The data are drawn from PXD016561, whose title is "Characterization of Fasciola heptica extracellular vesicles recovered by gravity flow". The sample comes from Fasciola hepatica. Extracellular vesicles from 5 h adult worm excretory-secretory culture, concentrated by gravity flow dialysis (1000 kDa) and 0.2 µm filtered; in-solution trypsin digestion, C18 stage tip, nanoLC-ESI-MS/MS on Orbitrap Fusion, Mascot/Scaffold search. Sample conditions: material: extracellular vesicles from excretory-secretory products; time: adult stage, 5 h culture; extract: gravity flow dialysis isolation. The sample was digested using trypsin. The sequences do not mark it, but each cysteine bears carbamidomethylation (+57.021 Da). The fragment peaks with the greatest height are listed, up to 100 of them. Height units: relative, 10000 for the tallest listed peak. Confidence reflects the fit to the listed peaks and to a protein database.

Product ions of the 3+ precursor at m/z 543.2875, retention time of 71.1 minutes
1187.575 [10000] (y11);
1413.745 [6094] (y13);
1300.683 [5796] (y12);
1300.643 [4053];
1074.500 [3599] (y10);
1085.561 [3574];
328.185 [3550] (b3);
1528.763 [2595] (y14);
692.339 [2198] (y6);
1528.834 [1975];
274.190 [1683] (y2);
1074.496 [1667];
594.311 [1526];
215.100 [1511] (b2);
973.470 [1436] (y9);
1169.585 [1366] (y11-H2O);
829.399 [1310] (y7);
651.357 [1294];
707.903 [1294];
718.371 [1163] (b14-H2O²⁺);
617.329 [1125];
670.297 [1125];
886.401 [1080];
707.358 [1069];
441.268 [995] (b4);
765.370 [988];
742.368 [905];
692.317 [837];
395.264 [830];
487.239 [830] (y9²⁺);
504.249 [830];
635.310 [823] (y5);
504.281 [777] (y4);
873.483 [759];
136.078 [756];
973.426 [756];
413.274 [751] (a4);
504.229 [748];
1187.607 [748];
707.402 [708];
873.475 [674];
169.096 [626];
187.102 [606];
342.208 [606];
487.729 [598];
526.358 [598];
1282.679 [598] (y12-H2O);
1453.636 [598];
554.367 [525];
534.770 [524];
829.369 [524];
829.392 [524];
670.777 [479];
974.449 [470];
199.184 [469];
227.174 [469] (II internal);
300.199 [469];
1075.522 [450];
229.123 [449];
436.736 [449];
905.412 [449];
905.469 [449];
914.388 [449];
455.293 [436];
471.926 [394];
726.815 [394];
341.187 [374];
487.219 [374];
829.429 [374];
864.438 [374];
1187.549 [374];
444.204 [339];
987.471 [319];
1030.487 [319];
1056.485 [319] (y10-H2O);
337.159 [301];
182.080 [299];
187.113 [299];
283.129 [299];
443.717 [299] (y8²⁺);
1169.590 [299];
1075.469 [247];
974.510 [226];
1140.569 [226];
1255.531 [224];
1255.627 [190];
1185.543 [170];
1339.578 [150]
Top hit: VDIILTSGHGMTEVR [confident]
Modifications: none
Monoisotopic mass: 1626.8399 Da
Share of listed intensity explained: 51%
Protein: Phosphodiesterase-nucleotide pyrophosphatase (D915_001731, A0A4E0S3H1)
Organism: Fasciola hepatica
Precursor neutral mass: 1626.841 Da
Order not fixed by the main ion series: T12-E13, V14-R15